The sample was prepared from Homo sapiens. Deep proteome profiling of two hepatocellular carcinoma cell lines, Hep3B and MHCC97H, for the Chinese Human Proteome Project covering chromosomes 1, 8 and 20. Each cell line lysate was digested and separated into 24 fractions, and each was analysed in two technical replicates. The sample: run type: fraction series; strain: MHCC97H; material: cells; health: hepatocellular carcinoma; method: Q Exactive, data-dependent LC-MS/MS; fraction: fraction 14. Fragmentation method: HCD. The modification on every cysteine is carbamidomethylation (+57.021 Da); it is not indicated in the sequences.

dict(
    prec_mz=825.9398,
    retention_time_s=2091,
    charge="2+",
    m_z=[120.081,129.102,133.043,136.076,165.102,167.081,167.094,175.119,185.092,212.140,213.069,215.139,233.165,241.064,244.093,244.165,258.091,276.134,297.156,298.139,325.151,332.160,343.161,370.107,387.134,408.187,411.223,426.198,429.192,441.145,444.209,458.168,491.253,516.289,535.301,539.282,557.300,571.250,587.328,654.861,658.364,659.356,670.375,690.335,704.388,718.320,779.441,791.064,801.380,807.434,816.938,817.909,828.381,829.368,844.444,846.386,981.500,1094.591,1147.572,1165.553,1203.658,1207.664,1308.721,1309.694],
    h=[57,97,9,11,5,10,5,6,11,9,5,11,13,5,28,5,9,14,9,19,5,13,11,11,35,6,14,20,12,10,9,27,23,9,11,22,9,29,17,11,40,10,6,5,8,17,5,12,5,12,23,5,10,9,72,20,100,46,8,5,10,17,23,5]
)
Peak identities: y1 at 175.119, y4 at 516.289, y5 at 587.328, y6 at 658.364, y7 at 844.444, y8 at 981.500, y8^2 at 491.253, y9 at 1094.591, y10 at 1207.664, y11 at 1308.721, y11^2 at 654.861, y12^2 at 704.388, b2 at 244.093, b3 at 343.161, b4 at 444.209, b5 at 557.300, b6 at 670.375, b7 at 807.434, b3-H2O at 325.151, b4-H2O at 426.198, b5-H2O at 539.282, a7 at 779.441, p-H2O^2 at 816.938, int TL at 215.139
Peptide matches: {"ENVTLLHWAAINNR": 0.99}
Chemical formula: C73H115N23O21 | Calculated mass: 1649.8638 Da | Precursor mass error: +0.8 ppm | Explained intensity: 48% | Cleavages seen: 10 of 13 | Protein's organism: Homo sapiens | Measured neutral mass: 1649.865 Da | Stretches of unproven order: E1-N2, I11-N13